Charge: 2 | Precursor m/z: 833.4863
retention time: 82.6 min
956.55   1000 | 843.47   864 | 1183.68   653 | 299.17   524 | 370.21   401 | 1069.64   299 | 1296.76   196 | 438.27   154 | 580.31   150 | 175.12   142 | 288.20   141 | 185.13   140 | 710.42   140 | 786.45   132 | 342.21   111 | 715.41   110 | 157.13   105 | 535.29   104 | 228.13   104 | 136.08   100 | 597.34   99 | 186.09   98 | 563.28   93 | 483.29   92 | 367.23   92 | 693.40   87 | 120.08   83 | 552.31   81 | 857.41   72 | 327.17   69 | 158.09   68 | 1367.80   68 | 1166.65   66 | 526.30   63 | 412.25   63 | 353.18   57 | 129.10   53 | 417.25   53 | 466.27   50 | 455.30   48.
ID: ALNALNIIGANALELR
Probability: 50%
Lower-ranked matches: ALNALNLLGANALELR, probability 50%
Marked peaks (top candidate): 157.13 a2; 158.09 y1-17; 175.12 y1; 185.13 b2; 186.09 int. NA; 228.13 int. LN; 288.20 y2; 299.17 b3; 342.21 a4; 353.18 b4-17; 370.21 b4; 412.25 int. LNAL; 417.25 y3; 455.30 a5; 466.27 b5-17; 483.29 b5; 580.31 b6-17; 597.34 b6; 693.40 b7-17; 710.42 b7; 715.41 y6; 786.45 y7; 843.47 y8; 956.55 y9; 1069.64 y10; 1166.65 y11-17; 1183.68 y11; 1296.76 y12; 1367.80 y13

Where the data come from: The sample: organism: Helicobacter pylori. Proteolysis: trypsin.